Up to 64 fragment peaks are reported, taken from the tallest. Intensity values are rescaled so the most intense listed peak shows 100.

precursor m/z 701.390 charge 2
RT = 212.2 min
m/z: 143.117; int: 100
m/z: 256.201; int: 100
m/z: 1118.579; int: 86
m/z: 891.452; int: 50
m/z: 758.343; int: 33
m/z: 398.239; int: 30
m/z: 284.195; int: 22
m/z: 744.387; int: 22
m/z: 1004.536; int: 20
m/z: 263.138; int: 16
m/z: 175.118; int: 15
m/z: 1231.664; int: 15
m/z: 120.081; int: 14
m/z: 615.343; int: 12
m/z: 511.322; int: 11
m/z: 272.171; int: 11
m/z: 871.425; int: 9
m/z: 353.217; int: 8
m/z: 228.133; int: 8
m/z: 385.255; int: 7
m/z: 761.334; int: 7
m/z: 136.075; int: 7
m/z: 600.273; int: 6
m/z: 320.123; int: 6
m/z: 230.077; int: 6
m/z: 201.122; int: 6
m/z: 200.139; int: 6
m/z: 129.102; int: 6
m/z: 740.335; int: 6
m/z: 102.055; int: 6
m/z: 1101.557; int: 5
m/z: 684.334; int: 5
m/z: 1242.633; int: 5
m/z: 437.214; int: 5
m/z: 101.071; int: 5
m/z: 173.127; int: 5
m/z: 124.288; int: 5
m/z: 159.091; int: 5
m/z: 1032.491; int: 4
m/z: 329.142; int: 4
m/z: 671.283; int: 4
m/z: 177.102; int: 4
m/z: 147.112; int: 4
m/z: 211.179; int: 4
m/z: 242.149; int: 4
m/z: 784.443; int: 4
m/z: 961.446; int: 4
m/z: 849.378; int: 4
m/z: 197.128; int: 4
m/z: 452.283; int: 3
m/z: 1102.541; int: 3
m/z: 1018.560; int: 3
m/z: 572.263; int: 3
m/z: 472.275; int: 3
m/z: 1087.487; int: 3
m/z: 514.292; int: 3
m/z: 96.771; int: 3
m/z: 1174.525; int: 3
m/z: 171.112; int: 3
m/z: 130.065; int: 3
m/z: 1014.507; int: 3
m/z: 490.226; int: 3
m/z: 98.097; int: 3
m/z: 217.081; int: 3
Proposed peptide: [Carbamidomethyl]-LLNLFETELPR (0.75)
Observed mass: 1400.765 Da
Peak identities: [(102.055, "E immonium"), (120.081, "F immonium"), (143.117, "a1"), (171.112, "b1"), (175.118, "y1"), (200.139, "LN-CO internal"), (228.133, "LN internal"), (256.201, "a2"), (272.171, "y2"), (284.195, "b2"), (385.255, "y3"), (398.239, "b3"), (511.322, "b4"), (514.292, "y4"), (615.343, "y5"), (744.387, "y6"), (891.452, "y7"), (1004.536, "y8"), (1101.557, "y9-NH3"), (1118.579, "y9"), (1231.664, "y10")]

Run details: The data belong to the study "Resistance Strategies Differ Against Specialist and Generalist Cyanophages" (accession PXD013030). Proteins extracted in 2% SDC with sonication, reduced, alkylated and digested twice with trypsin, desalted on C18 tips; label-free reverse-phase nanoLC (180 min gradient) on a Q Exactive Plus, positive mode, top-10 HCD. Sample conditions: organism: Synechococcus; treatment: cyanophage infection. Protein digestion was performed with trypsin. Ions fragmented via HCD.